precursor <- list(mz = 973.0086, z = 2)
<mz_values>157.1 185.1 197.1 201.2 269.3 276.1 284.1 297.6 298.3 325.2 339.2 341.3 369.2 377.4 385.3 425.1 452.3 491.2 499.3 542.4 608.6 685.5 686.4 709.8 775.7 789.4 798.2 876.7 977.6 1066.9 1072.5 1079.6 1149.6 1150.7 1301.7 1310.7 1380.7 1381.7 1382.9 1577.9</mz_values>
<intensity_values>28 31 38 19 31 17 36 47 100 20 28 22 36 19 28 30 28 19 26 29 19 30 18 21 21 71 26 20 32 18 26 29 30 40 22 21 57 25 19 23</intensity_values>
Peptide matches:
* ALLAPVAC[+57.0215]ATTTTALDAER (prob. 90%)
Explained intensity: 38%
Bonds covered: 6 of 18
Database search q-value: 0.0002
From protein: Porphobilinogen deaminase (hemC, A0AAX3WET6)
Observed mass: 1944.003 Da
Peaks accounted for: 977.6 y9 | 1149.6 y11 | 1380.7 y13 | 789.4 y15^2 | 185.1 b2 | 298.3 b3 | 369.2 b4 | 341.3 a4 | 608.6 a7 | 157.1 a2 or y1-H2O | 1381.7 y13+i

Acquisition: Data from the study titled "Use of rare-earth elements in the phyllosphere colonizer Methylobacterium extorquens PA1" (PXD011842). Organism of origin: Methylorubrum extorquens PA1. Sample conditions: strain: PA1; material: bacterial cells; setting: in planta (Arabidopsis thaliana phyllosphere). For digestion, trypsin was used. Instrument: Orbitrap Fusion, HCD. The fragment scans are low resolution (about ±0.5 m/z).